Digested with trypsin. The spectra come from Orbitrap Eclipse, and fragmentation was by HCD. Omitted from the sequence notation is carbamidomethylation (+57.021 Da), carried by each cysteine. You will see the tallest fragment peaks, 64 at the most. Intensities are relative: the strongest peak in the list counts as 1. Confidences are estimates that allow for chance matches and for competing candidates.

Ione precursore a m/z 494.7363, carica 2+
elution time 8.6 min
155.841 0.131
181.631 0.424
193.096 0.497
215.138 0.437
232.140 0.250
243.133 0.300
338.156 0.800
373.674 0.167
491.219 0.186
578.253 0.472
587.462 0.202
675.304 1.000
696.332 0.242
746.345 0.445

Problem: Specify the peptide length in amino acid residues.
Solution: It contains 10 residues.

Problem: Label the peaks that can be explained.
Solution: 232.140 y2 +GR, 491.219 y5 +GSN[Deamidated], 578.253 y6 +S, 675.304 y7 +P, 338.156 y7++, 746.345 y8 +A, 373.674 y8++, 243.133 b2 +EI, 215.138 a2

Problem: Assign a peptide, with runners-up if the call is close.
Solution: EIAPSGSN[Deamidated]GR (confidence 98%)